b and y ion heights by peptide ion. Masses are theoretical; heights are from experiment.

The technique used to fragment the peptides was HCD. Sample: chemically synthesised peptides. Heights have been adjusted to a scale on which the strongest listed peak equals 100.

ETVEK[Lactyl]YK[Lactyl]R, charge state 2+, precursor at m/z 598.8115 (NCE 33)
> [175.119 43] y1+
> [231.098 16] b2+
> [330.166 12] b3+
> [369.711 7] y4++
> [375.235 26] y2+
> [459.209 2] b4+
> [483.766 4] y6++
> [538.298 77] y3+
> [659.325 2] b5+
> [738.414 71] y4+
> [867.457 100] y5+
> [966.525 44] y6+
> [1067.573 2] y7+

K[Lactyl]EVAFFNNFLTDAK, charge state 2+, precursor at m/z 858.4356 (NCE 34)
> [147.113 11] y1+
> [218.150 22] y2+
> [330.166 100] b2+
> [333.177 7] y3+
> [429.234 65] b3+
> [434.225 28] y4+
> [500.271 10] b4+
> [547.309 22] y5+
> [694.377 12] y6+
> [808.420 13] y7+
> [922.463 21] y8+
> [1069.531 40] y9+
> [1169.563 4] b9+
> [1216.600 35] y10+
> [1287.637 43] y11+
> [1386.705 27] y12+
> [1515.748 6] y13+

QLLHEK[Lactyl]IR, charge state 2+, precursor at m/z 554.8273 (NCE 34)
> [175.119 32] y1+
> [242.150 20] b2+
> [288.203 16] y2+
> [311.171 3] b5++
> [355.234 7] b3+
> [377.714 71] y5++
> [434.256 20] y6++
> [488.319 31] y3+
> [490.798 7] y7++
> [492.293 2] b4+
> [617.362 79] y4+
> [621.336 4] b5+
> [754.421 100] y5+
> [867.505 78] y6+
> [980.589 5] y7+

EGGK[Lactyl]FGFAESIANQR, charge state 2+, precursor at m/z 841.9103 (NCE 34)
> [175.119 43] y1+
> [244.093 11] b3+
> [303.178 16] y2+
> [417.220 28] y3+
> [444.209 33] b4+
> [488.258 51] y4+
> [591.277 7] b5+
> [601.342 17] y5+
> [688.374 51] y6+
> [720.367 17] y12++
> [817.416 47] y7+
> [888.453 75] y8+
> [1035.522 31] y9+
> [1092.543 100] y10+
> [1239.612 58] y11+

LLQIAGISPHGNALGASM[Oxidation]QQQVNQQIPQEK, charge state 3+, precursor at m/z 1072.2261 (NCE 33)
> [147.113 16] y1+
> [227.175 9] b2+
> [276.155 13] y2+
> [355.234 21] b3+
> [468.318 8] b4+
> [501.267 100] y4+
> [544.317 6] b11++
> [614.351 9] y5+

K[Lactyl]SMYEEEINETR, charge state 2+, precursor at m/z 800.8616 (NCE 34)
> [175.119 90] y1+
> [276.167 46] y2+
> [288.155 100] b2+
> [405.209 42] y3+
> [419.196 67] b3+
> [519.252 53] y4+
> [632.336 28] y5+
> [761.379 42] y6+
> [890.421 36] y7+
> [1019.464 65] y8+
> [1182.527 59] y9+
> [1313.568 28] y10+

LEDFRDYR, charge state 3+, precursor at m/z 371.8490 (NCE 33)
> [175.119 20] y1+
> [243.134 3] b2+
> [305.159 2] y4++
> [338.182 100] y2+
> [358.161 1] b3+
> [378.693 54] y5++
> [436.206 6] y6++
> [453.209 11] y3+
> [500.728 10] y7++
> [505.229 1] b4+

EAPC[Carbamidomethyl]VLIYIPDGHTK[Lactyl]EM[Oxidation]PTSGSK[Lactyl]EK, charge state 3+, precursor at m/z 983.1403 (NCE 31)
> [147.113 73] y1+
> [201.087 25] b2+
> [276.155 25] y2+
> [298.140 62] b3+
> [354.182 14] y6++
> [476.271 3] y3+
> [563.304 3] y4+
> [620.325 20] y5+
> [783.407 2] b7+
> [783.885 22] b14++
> [808.405 12] y7+
> [838.893 37] y14++
> [896.407 5] y15++
> [905.457 47] y8+
> [944.933 100] y16++
> [946.470 4] b8+
> [1001.475 37] y17++
> [1052.493 11] y9+
> [1083.007 79] y18++
> [1139.549 29] y19++
> [1156.607 14] b10+
> [1181.535 14] y10+
> [1196.091 11] y20++
> [1245.625 16] y21++
> [1381.651 8] y11+
> [1482.699 3] y12+
> [1566.762 48] b14+
> [1676.780 3] y14+
> [1791.807 3] y15+
> [1888.859 9] y16+

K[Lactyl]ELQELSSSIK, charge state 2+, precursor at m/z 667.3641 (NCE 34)
> [147.113 32] y1+
> [260.197 14] y2+
> [261.150 2] y5++
> [330.166 75] b2+
> [347.229 13] y3+
> [407.221 2] b6++
> [434.261 16] y4+
> [443.250 43] b3+
> [521.293 34] y5+
> [571.309 9] b4+
> [634.377 26] y6+
> [700.351 4] b5+
> [763.420 45] y7+
> [813.435 3] b6+
> [891.478 43] y8+
> [1004.562 100] y9+
> [1074.531 9] b9+
> [1133.605 30] y10+

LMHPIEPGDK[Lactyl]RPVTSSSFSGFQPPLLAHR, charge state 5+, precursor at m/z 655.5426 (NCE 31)
> [166.105 1] y4+++
> [175.119 22] y1+
> [245.132 7] b2+
> [353.722 5] y6++
> [361.189 8] b6++
> [382.191 26] b3+
> [402.248 66] y7++
> [408.228 6] y11+++
> [438.226 3] b8++
> [449.568 1] b11+++
> [457.251 10] y12+++
> [479.243 1] b4+
> [496.299 15] y4+
> [515.272 1] y14+++
> [544.283 1] y15+++
> [568.322 10] y10++
> [577.965 2] y16+++
> [592.328 6] b5+
> [609.383 8] y5+
> [611.838 9] y11++
> [635.656 2] b17+++
> [643.339 1] y18+++
> [673.848 1] b11++
> [685.372 15] y12++
> [706.436 15] y6+
> [721.370 20] b6+
> [722.374 2] b12++
> [728.888 3] y13++
> [771.909 6] b13++
> [772.404 3] y14++
> [803.489 50] y7+
> [818.423 1] b7+
> [819.428 5] y22+++
> [822.432 12] b14++
> [866.444 6] y16++
> [909.464 100] b16++
> [952.980 10] b17++
> [1026.515 1] b18++
> [1346.688 1] b11+

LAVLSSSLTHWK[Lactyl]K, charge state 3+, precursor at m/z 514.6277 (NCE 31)
> [147.113 29] y1+
> [185.128 100] b2+
> [284.197 35] b3+
> [347.229 12] y2+
> [397.281 5] b4+
> [442.753 2] y6++
> [484.313 2] b5+
> [486.269 14] y7++
> [529.785 23] y8++
> [533.308 25] y3+
> [573.301 65] y9++
> [598.327 1] b11++
> [629.843 45] y10++
> [658.377 1] b7+
> [670.367 25] y4+
> [679.377 31] y11++
> [698.385 2] b12++
> [714.896 15] y12++
> [771.415 18] y5+
> [884.499 5] y6+
> [971.531 11] y7+
> [1058.563 9] y8+
> [1145.595 30] y9+
> [1258.679 5] y10+

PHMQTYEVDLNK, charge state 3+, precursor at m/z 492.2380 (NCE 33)
> [131.081 5] y2++
> [147.113 57] y1+
> [235.119 100] b2+
> [261.156 72] y2+
> [298.136 12] b5++
> [366.159 17] b3+
> [374.240 40] y3+
> [489.267 63] y4+
> [494.218 40] b4+
> [551.237 7] b9++
> [588.335 65] y5+
> [595.266 42] b5+
> [717.378 64] y6+
> [758.329 11] b6+
> [880.441 11] y7+
> [887.372 19] b7+

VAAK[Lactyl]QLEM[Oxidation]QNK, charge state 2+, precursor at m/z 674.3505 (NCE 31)
> [147.113 62] y1+
> [171.113 100] b2+
> [242.150 24] b3+
> [261.156 28] y2+
> [389.214 7] y3+
> [442.266 26] b4+
> [536.250 94] y4+
> [553.779 24] y8++
> [570.325 11] b5+
> [601.298 43] b10++
> [624.816 4] y10++
> [665.292 35] y5+
> [778.376 75] y6+
> [812.451 12] b7+
> [906.435 32] y7+
> [1106.551 24] y8+
> [1177.588 32] y9+
> [1248.625 2] y10+